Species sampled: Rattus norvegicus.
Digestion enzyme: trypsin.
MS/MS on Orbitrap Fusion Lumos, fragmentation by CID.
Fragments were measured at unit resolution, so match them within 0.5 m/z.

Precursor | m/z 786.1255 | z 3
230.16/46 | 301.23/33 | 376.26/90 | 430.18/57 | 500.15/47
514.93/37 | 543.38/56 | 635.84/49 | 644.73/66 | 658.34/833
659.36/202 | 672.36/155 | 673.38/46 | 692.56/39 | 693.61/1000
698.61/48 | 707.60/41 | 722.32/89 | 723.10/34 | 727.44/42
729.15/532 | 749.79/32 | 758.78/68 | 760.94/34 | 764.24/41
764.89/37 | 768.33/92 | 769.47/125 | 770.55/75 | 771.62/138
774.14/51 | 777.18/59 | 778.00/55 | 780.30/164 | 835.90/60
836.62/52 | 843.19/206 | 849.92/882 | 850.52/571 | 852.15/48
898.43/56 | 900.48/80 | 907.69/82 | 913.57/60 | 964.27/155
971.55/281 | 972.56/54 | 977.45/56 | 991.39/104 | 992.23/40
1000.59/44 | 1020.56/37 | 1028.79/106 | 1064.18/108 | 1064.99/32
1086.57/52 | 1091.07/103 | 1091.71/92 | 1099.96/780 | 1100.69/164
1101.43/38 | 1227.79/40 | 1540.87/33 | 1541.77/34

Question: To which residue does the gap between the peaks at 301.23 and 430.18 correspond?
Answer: The difference is 128.95, which corresponds to glutamate (E), residue mass 129.04.

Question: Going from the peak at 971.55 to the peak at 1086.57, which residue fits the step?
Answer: Gap of 115.02 observed, consistent with residue mass 115.03 for aspartate (D).

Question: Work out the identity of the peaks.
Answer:
301.23: b1+
376.26: y1+
430.18: b2+
635.84: b7++
658.34: y4+
659.36: y4+ isotope
672.36: b4+
673.38: b4+ isotope
693.61: b8++
722.32: y9++
729.15: b9++
769.47: y5-H2O+
770.55: y5-H2O+ isotope
780.30: precursor-H2O+++
843.19: y11++
849.92: b11++
900.48: y6+
907.69: y12++
913.57: b6+
964.27: y13++
971.55: y7+
972.56: y7+ isotope
991.39: b14++
1028.79: y14++
1086.57: y8+

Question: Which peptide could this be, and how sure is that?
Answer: (+229.16)-AELEIQK(+229.16)DALEPGQK(+229.16)
Assignment confidence: confident, 99%

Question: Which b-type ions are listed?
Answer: b1, b2, b4, b6, b7, b8, b9, b11 and b14.